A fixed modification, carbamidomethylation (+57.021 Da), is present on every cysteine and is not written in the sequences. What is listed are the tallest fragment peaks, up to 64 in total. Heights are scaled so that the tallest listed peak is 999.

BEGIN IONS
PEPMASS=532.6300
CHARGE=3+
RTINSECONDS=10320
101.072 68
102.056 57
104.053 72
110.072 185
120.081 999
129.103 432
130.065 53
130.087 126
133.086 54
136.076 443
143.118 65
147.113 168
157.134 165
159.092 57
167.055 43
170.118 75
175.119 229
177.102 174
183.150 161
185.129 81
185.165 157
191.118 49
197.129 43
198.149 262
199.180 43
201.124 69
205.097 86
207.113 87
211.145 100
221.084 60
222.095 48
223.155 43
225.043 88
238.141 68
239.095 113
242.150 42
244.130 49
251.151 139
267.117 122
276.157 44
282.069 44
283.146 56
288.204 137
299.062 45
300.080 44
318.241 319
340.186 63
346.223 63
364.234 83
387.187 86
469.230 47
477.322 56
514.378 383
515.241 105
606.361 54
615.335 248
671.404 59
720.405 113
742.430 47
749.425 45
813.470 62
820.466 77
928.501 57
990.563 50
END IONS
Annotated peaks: 102.06 -> E immonium, 110.07 -> H immonium, 120.08 -> F immonium, 129.10 -> y1-H2O, 130.09 -> y1-NH3, 147.11 -> y1, 223.16 -> a2, 251.15 -> b2, 276.16 -> y2, 340.19 -> int(PLE), 346.22 -> b3-H2O, 364.23 -> b3, 387.19 -> y3-H2O, 469.23 -> int(PLEE), 477.32 -> b4, 606.36 -> b5, 615.34 -> y5, 720.41 -> b6
Peptide call: HLIIENFIPLEEK with an M+1 precursor
Confidence: 0.70
Not ruled out: HLIIEN[Deamidated]FIPLEEK, probability 0.15
Protein match: Kinesin-like protein KIF3B (KIF3B, O15066)
Species: Homo sapiens
Measured neutral mass: 1594.868 Da (M+1 peak)

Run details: This one is from Homo sapiens. The sample: material: peripheral blood mononuclear cells; treatment: inflammatory stimulation plus dexamethasone; extract: cytoplasmic proteins. Protein digestion was performed with trypsin. Dissociation method: HCD.